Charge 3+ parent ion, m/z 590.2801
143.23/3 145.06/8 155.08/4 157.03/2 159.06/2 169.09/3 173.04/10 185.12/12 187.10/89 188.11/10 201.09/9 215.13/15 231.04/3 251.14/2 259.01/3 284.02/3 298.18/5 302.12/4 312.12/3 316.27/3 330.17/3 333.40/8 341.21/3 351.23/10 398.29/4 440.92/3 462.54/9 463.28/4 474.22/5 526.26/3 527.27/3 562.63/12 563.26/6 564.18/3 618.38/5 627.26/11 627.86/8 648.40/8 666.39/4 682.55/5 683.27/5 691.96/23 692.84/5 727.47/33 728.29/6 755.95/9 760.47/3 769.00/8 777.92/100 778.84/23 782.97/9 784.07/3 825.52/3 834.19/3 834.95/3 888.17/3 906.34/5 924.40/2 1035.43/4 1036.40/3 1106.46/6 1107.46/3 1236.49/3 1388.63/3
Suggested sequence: TLTAEEAEEEWER(+10.01)R(+10.01)
Chance of being right: 0.99
Alternatives: none
Elemental formula: C61[13C]12H113N13[15N]8O29
Monoisotopic mass: 1767.8178 Da
Precursor error: +0.4 ppm
Bond coverage: 9 of 13
Source protein: General transcription factor IIF subunit 1 (GTF2F1, P35269)
Position in protein: 154-167
Observed mass: 1767.818 Da
Order not fixed by the main ion series: T1-L2, A7-E8, W11-E12
Assigned peaks: 159.06 (immonium W); 185.12 (y1); 187.10 (a2); 215.13 (b2); 298.18 (b3-H2O); 316.27 (b3); 333.40 (y2-H2O or y4++); 351.23 (y2); 398.29 (y5++); 562.63 (y8++); 627.26 (y9++ or b6-H2O); 648.40 (y4-H2O); 666.39 (y4); 691.96 (y10++); 727.47 (y11++); 777.92 (y12++); 906.34 (y6-H2O); 924.40 (y6); 1035.43 (y7-H2O); 1036.40 (y7-H2O 13C); 1106.46 (y8-H2O); 1107.46 (y8-H2O 13C)

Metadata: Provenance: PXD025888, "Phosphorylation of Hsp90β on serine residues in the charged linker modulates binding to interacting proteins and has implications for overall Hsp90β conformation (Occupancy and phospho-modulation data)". The sample under study is from Homo sapiens. Acquired on Orbitrap Fusion. Expect fragment mass errors of up to 0.5 m/z.